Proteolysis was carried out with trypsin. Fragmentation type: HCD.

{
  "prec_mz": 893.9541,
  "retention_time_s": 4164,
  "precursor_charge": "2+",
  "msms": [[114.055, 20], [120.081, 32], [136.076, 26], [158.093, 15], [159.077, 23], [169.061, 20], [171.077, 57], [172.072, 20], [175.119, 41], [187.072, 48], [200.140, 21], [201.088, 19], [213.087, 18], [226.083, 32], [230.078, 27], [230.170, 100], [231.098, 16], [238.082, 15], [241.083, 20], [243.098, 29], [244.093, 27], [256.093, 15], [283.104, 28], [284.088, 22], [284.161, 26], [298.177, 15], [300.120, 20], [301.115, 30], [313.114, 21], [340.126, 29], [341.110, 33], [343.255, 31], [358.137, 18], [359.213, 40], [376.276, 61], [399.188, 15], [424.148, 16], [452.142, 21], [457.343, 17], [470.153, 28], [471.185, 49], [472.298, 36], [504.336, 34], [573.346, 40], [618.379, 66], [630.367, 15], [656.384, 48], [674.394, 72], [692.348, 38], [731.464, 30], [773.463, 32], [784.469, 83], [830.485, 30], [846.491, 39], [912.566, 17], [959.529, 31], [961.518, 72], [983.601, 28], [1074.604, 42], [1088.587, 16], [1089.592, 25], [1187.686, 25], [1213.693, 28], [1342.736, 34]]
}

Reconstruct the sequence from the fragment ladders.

With a charge of 2+, the precursor at m/z 893.9541 amounts to 1785.894 Da as a neutral molecule.

The y series is read from the C-terminus and starts from water plus a proton (19.018):
y1 376.276: +357.258 = K(+229.16)
y2 504.336: +128.060 = Q
y3 618.379: +114.043 = N
y4 731.464: +113.085 = L/I
y5 846.491: +115.027 = D
y6 961.518: +115.027 = D
y7 1074.604: +113.086 = L/I
y8 1187.686: +113.082 = L/I
From the final y ion to the full peptide (MH+): 599.21 = an open gap

b series from the N-terminal end, starting value H+ (1.007):
b1 114.055: +113.048 = A with the terminal +42.01
b2 243.098: +129.043 = E
b3 300.120: +57.022 = G
b5 471.185: +171.065 = a gap that could be G + N

Across the two ladders, b 471.185 to the complement of y 1187.686: 129.04 = E

Result: (+42.01)-AEG<171.065>ELLDDLNQK(+229.16), incomplete where a mass is shown. Leu and Ile weigh the same, so both are written L.

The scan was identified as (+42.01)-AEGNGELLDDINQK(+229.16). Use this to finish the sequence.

171.065: NG, 171.064 by calculation
Calculated mass 1785.895 Da; observed 1785.894 Da.

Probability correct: 99%
Assignments: {"114.055": "b1", "230.170": "cleaved tag", "243.098": "b2", "283.104": "int. EGN-H2O", "300.120": "b3", "301.115": "int. EGN", "358.137": "int. EGNG", "376.276": "y1", "471.185": "b5", "504.336": "y2", "618.379": "y3", "731.464": "y4", "846.491": "y5", "961.518": "y6", "1074.604": "y7", "1187.686": "y8"}